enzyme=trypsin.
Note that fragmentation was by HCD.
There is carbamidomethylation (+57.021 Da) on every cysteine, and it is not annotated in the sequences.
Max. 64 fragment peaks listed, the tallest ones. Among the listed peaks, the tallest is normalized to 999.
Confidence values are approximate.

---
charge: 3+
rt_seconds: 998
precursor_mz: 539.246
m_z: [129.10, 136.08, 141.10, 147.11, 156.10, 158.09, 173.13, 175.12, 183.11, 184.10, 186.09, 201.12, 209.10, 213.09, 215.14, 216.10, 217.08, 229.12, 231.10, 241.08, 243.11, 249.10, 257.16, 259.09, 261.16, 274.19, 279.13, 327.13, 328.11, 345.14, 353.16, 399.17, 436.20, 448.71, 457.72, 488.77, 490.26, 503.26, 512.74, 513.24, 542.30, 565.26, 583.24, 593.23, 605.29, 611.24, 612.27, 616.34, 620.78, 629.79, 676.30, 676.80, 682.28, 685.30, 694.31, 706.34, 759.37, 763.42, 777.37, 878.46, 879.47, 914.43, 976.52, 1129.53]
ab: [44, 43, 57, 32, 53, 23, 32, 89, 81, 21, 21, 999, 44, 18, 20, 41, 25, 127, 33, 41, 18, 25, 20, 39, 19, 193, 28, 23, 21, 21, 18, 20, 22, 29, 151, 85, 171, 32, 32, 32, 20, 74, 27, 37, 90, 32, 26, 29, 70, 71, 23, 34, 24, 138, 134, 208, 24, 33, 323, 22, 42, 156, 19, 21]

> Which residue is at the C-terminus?
R (arginine).

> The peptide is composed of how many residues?
Peptide length = 14 residues.

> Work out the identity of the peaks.
m/z 175.12: y1
m/z 274.19: y2
m/z 490.26: y4
m/z 605.29: y5
m/z 706.34: y6
m/z 777.37: y7
m/z 914.43: y8
m/z 457.72: y8 2+
m/z 1129.53: y10
m/z 565.26: y10 2+
m/z 629.79: y11 2+
m/z 694.31: y12 2+
m/z 229.12: b2
m/z 158.09: y1-NH3
m/z 257.16: y2-NH3
m/z 759.37: y7-H2O
m/z 448.71: y8-H2O 2+
m/z 512.74: y9-H2O 2+
m/z 513.24: y9-NH3 2+
m/z 620.78: y11-H2O 2+
m/z 685.30: y12-H2O 2+
m/z 201.12: a2
m/z 209.10: int(HA)
m/z 216.10: int(SQ)
m/z 217.08: int(ES)
m/z 231.10: int(EE-CO)
m/z 241.08: int(EE-H2O)
m/z 259.09: int(EE)
m/z 327.13: int(ESQ-H2O)
m/z 345.14: int(ESQ)
m/z 353.16: int(SQH)

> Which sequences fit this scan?
DLEESQHATDSEVR, secure, 99%

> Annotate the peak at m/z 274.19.
The signal at m/z 274.19 corresponds to y2, namely the last 2 residues (VR), charge 1+.

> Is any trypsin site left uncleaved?
Count: 0.